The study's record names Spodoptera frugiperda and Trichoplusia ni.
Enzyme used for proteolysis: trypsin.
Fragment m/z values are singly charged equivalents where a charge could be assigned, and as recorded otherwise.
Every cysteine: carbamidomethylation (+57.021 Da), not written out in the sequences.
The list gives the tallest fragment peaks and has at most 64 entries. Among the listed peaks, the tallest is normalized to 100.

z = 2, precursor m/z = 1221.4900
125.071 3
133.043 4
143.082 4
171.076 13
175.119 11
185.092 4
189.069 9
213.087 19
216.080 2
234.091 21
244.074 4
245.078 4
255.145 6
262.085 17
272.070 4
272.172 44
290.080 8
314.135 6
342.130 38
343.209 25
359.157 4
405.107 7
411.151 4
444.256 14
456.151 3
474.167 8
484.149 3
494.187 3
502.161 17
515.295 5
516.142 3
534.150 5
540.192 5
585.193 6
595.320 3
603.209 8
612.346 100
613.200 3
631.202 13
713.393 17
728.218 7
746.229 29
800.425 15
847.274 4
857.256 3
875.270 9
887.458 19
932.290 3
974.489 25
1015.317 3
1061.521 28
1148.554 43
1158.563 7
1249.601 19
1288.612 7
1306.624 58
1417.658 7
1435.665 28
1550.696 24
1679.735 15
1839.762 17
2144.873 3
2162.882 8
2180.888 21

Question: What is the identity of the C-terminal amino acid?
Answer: Arginine, R.

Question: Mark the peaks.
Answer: [(133.043, "a1"), (175.119, "y1"), (185.092, "int PD-CO"), (213.087, "int PD"), (234.091, "a2"), (244.074, "b2-H2O"), (245.078, "int DE"), (255.145, "y2-NH3"), (262.085, "b2"), (272.070, "int EC-H2O"), (272.172, "y2"), (290.080, "int EC"), (314.135, "int TPD"), (342.130, "int PDE"), (343.209, "y3"), (405.107, "int DEC"), (444.256, "y4"), (456.151, "b4-H2O"), (474.167, "b4"), (502.161, "int PDEC"), (515.295, "y5"), (534.150, "int DECE"), (585.193, "b5-H2O"), (595.320, "y6-NH3"), (603.209, "b5"), (612.346, "y6"), (631.202, "int PDECE"), (713.393, "y7"), (746.229, "int PDECED"), (800.425, "y8"), (887.458, "y9"), (974.489, "y10"), (1061.521, "y11"), (1148.554, "y12"), (1249.601, "y13"), (1288.612, "y14-H2O"), (1306.624, "y14"), (1417.658, "y15-H2O"), (1435.665, "y15"), (1550.696, "y16"), (1679.735, "y17"), (1839.762, "y18"), (2162.882, "y21-H2O"), (2180.888, "y21")]

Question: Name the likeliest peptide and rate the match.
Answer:
  CTPDECEDEGTSSSSSTPATAPR, probability 99%

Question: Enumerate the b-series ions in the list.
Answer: b2, b4 and b5.